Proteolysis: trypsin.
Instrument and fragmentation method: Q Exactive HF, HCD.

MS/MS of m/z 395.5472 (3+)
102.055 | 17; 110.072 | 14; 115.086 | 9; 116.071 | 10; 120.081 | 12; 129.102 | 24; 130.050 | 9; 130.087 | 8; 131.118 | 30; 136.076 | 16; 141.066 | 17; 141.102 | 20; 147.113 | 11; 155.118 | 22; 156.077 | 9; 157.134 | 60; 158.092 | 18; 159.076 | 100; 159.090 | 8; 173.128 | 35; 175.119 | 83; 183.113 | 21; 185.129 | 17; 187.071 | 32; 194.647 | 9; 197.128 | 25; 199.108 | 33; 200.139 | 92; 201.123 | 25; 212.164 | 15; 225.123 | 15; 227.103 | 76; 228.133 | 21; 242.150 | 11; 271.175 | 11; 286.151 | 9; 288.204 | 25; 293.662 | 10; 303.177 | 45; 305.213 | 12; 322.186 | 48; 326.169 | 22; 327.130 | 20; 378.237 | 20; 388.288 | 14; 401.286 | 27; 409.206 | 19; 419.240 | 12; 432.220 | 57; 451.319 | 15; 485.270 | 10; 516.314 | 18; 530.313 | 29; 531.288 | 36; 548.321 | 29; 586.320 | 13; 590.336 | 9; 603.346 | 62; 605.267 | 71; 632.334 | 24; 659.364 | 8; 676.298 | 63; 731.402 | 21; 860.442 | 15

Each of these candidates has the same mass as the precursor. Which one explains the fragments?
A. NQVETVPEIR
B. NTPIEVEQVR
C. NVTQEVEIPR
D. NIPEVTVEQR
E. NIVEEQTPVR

D fits best.

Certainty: almost certain, 99%
Interpreted peaks: a2 at 200.14, y1 at 175.12, y3 at 432.22, y2 at 303.18, y4 at 531.29, y5 at 632.33, int. PEV at 326.17, y6 at 731.40, b2 at 228.13, y1-NH3 at 158.09, immonium E at 102.06, y7 at 860.44, y2-NH3 at 286.15